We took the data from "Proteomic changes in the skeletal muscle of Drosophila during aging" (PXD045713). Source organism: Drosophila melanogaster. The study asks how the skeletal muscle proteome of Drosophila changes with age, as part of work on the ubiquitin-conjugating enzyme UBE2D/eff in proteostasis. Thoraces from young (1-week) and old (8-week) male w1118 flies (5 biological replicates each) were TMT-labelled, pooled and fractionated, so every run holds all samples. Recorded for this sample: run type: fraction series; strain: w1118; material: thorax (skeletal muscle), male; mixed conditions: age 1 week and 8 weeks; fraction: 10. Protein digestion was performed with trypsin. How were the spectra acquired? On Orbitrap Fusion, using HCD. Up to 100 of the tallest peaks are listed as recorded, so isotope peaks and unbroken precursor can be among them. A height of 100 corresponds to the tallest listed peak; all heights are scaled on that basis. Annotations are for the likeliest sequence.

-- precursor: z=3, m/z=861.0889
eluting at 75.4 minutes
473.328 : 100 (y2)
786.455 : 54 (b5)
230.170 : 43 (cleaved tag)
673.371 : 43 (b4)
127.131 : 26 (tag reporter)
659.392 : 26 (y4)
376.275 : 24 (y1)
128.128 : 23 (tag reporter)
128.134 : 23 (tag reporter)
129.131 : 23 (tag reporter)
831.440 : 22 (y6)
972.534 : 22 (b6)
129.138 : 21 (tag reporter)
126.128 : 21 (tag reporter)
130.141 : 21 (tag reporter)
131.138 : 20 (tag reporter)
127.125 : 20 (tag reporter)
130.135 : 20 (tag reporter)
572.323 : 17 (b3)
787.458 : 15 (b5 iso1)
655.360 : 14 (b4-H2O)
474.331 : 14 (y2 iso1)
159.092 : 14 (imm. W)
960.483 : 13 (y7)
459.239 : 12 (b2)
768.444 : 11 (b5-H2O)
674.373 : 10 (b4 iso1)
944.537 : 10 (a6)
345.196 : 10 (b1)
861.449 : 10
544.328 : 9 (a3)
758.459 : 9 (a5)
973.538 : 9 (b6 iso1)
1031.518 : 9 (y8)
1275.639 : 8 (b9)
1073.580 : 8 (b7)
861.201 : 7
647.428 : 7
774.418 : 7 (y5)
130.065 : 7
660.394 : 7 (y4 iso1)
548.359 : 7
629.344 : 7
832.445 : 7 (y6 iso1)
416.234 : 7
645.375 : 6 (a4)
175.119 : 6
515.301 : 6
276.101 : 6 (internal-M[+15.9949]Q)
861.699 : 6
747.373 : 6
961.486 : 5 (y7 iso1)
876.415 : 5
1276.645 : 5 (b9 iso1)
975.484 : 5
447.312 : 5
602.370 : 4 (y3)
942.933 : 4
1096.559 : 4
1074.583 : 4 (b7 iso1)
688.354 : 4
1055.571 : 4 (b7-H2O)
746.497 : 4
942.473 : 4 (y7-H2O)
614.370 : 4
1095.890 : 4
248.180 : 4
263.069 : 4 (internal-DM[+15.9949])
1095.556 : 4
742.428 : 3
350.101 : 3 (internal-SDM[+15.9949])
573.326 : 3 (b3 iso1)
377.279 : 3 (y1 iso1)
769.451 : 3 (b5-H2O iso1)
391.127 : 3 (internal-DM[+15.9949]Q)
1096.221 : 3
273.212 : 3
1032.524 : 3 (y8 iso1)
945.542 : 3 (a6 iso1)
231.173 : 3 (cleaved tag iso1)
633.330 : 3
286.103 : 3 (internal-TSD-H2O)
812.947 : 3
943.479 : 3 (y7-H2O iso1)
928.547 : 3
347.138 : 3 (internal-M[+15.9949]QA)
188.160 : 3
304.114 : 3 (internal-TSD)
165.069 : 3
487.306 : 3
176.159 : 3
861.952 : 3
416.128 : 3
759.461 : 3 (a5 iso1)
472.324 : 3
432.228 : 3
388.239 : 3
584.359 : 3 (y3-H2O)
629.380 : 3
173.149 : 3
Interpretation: [+229.1629]-DNLTLWTSDM[+15.9949]QAEGDGEPK[+229.1629] (prob. 99%)
Chemical formula: C104[13C]8H175N25[15N]2O40S; Calculated monoisotopic mass: 2580.2419 Da; Bonds covered: 16 of 18; Observed mass: 2580.245 Da; Order not fixed by the main ion series: S8-D9, M10-Q11